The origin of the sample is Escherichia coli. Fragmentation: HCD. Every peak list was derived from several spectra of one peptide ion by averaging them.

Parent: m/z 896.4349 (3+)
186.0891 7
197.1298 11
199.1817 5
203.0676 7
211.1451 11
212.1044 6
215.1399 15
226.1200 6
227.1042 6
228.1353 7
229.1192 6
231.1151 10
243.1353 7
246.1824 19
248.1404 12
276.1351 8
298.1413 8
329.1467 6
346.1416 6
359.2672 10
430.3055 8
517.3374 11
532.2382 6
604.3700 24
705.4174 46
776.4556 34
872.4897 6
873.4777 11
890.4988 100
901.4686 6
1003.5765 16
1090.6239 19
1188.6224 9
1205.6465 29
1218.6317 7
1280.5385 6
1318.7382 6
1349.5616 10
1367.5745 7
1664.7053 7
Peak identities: 246.1824: y2 +VK | 359.2672: y3 +I | 430.3055: y4 +A | 517.3374: y5 +S | 604.3700: y6 +S | 705.4174: y7 +T | 776.4556: y8 +A | 890.4988: y9 +N | 1003.5765: y10 +I | 1090.6239: y11 +S | 1205.6465: y12 +D | 1318.7382: y13 +L | 276.1351: b2 +QF | 872.4897: y9-H2O | 873.4777: y9-NH3 | 1188.6224: y12-NH3 | 346.1416: b3-NH3 | 248.1404: a2 | 186.0891: int(NA) | 203.0676: int(DS) | 215.1399: int(IE-CO) | 228.1353: int(IN) | 229.1192: int(LD) | 243.1353: int(IE)
Sequence: QFSSCVLIECGDSLDSINATSSAIVK
Probability correct: 99%
Modifications: none
Molecular formula: C113H187N29O42S2
Monoisotopic mass: 2686.2830 Da
Cleavages seen: 13 of 25
Taxon: Escherichia coli
Residues the ladder does not order: Q1-F2, S3-S13, V25-K26